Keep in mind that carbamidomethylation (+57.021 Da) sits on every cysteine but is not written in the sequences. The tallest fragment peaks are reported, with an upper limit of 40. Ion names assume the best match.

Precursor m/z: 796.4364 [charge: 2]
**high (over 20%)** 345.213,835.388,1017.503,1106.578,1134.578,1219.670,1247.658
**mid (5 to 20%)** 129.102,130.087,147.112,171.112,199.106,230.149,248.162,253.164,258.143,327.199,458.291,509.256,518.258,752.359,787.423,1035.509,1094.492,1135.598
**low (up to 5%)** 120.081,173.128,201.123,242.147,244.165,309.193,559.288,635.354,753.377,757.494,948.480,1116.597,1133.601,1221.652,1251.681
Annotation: 345.213 (y3), 1247.658 (b11), 1219.670 (a11), 1134.578 (b10), 835.388 (b7), 1106.578 (a10), 1017.503 (b9-H2O), 1035.509 (b9), 147.112 (y1), 458.291 (y4), 248.162 (y2), 327.199 (y3-H2O), 199.106 (internal-PT), 129.102 (y1-H2O), 509.256 (b9-H2O++), 518.258 (b9++), 230.149 (y2-H2O), 130.087 (y1-NH3), 253.164 (b2-NH3), 171.112 (internal-PT-CO), 787.423 (p-H2O++), 173.128 (internal-LS-CO), 757.494 (y7), 201.123 (internal-LS), 948.480 (b8), 559.288 (b10-NH3++)
Putative IDs:
- IRETYGDLSVLPTK (99%)
Calculated monoisotopic mass: 1590.8617 Da | Share of listed intensity explained: 88% | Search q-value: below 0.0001 | Taxon: Saccharomyces cerevisiae | Measured neutral mass: 1590.858 Da

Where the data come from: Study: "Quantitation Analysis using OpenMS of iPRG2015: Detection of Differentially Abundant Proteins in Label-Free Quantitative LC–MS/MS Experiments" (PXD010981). The sample material stems from Saccharomyces cerevisiae. Sample conditions: strain: S288c (ATCC 204508); material: tryptic digest of whole cells with spiked-in protein digests; spike-in mixture: sample 1. Proteins were cut into peptides with trypsin. Setup: Q Exactive, HCD.